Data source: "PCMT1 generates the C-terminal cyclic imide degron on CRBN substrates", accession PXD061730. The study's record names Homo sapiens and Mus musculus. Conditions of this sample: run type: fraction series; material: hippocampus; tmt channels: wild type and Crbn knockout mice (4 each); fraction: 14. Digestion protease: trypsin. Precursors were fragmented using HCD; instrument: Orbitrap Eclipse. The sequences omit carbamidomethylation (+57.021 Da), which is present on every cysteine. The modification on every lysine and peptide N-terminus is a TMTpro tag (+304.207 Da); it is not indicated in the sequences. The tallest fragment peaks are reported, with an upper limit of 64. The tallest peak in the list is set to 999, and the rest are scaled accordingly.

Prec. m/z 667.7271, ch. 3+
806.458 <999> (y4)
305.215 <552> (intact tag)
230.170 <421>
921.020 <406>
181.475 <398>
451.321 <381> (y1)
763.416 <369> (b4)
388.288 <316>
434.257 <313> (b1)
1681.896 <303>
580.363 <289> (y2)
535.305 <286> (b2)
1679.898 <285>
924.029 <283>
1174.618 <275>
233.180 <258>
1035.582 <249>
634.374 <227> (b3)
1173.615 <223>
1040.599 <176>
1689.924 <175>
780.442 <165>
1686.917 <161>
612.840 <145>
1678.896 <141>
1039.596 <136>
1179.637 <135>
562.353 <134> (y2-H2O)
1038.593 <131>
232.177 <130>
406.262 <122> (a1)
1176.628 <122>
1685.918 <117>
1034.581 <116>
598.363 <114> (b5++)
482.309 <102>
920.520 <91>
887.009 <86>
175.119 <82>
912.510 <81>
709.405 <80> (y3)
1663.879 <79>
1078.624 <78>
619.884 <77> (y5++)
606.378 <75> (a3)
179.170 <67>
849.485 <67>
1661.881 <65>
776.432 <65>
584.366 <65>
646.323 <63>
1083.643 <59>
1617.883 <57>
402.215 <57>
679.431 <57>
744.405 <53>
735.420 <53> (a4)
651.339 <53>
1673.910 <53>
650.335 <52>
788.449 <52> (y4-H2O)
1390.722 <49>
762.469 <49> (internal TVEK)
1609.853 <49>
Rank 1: ETVEKPEEK
Assignment confidence: 99%
Alternative assignments: none found
Calculated mass: 2000.1612 Da
Precursor mass error: -0.8 ppm
Explained intensity: 38%
Backbone bonds with an ion: 8 of 8
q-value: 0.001
Source protein: Protein PRRC2C (Prrc2c, Q3TLH4)